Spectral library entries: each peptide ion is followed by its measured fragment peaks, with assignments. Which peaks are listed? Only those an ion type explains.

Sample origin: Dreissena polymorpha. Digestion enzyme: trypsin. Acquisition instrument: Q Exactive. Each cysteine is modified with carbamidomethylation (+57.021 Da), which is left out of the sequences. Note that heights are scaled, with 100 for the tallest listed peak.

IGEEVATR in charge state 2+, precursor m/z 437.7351
86.0969/100 <immonium L/I>
72.0814/26 <immonium V>
175.1189/24 <y1>
761.3762/21 <y7>
171.1122/13 <b2>
143.1177/12 <a2>
575.3148/11 <y5>
446.2709/11 <y4>
102.0550/9 <immonium E>
347.2013/8 <y3>
316.1118/7 <internal GEE>
704.3548/6 <y6>
187.0709/3 <internal GE>
84.0449/3 <immonium E-18>
112.0866/2 <immonium R-17>
74.0604/2 <immonium T>
Confidence in the match: 0.99

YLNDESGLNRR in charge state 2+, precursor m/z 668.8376
136.0757/100 <immonium Y>
416.2249/75 <y7(2+)>
249.1598/62 <a2>
1043.4851/30 <y9-17>
175.1190/29 <y1>
351.7032/22 <y6(2+)>
277.1545/20 <b2>
685.3736/20 <y6-17>
660.3184/17 <prec-17(2+)>
530.7598/15 <y9(2+)>
587.3021/14 <y10(2+)>
112.0871/11 <immonium R-17>
929.4432/10 <y8-17>
598.3447/10 <y5-17>
814.4174/9 <y7-17>
407.2188/9 <y7-18(2+)>
1156.5687/8 <y10-17>
522.2467/8 <y9-17(2+)>
659.8250/8 <prec-18(2+)>
230.0769/7 <internal ND>
1162.5454/6 <b10>
1060.5135/6 <y9>
702.4027/5 <y6>
359.1175/5 <internal NDE>
428.2350/5 <y3-17>
831.4405/3 <y7>
465.2257/2 <y8-17(2+)>
308.1898/2 <y5(2+)>
228.1332/2 <internal LN>
473.7413/2 <y8(2+)>
506.2268/2 <b4>
Confidence in the match: 0.90

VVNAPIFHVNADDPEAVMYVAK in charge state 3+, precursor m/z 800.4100
171.1491/100 <a2>
313.1866/46 <b3>
199.1440/46 <b2>
1007.5201/46 <y9>
611.3210/25 <y5>
218.1494/22 <y2>
1422.6481/21 <y13>
298.1399/18 <internal PEA>
781.4286/18 <y7>
480.2813/17 <y4>
317.2176/16 <y3>
201.1230/14 <y2-17>
495.2671/12 <internal PIFH>
200.1401/12 <y2-18>
394.1803/11 <internal VMY>
710.3881/11 <y6>
1308.6005/10 <y12>
Confidence in the match: 0.99

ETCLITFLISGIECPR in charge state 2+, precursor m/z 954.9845
1292.6665/100 <y11>
818.3831/60 <y7>
931.4665/49 <y8>
1044.5507/47 <y9>
1191.6183/40 <y10>
731.3510/36 <y6>
373.1175/34 <b3-18>
1405.7496/31 <y12>
391.1277/24 <b3>
432.2017/21 <y3>
272.1715/14 <y2>
504.2126/13 <b4>
133.0430/12 <immonium C(cam)>
486.2001/11 <b4-18>
215.1387/11 <internal IT>
561.2400/10 <y4>
175.1191/9 <y1>
274.1226/9 <internal CL>
1518.8240/8 <y13>
255.1454/8 <y2-17>
246.1277/8 <internal CL-28>
847.4056/7 <b7-18>
375.1670/6 <internal TCL>
700.3307/6 <b6-18>
488.2542/6 <internal TCLI>
617.2969/6 <b5>
213.0870/5 <b2-18>
674.3301/5 <y5>
262.0857/5 <internal TC>
599.2866/5 <b5-18>
415.1765/5 <y3-17>
201.1234/4 <internal IS>
476.2169/4 <a4>
978.4987/4 <b8>
1274.6593/4 <y11-18>
Confidence in the match: 0.99

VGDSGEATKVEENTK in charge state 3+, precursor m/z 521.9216
129.1023/100 <a2>
147.1126/35 <y1>
719.3536/29 <y6>
732.8406/28 <y14(2+)>
646.8174/27 <y12(2+)>
130.0860/22 <y1-17>
948.4937/22 <y8>
1019.5281/18 <y9>
157.0967/18 <b2>
620.2853/13 <y5>
230.1498/12 <y2-18>
491.2444/8 <y4>
847.4459/8 <y7>
723.8366/7 <y14-18(2+)>
603.3056/7 <y11(2+)>
274.1027/7 <internal SGE>
845.3978/6 <b9>
Confidence in the match: 0.99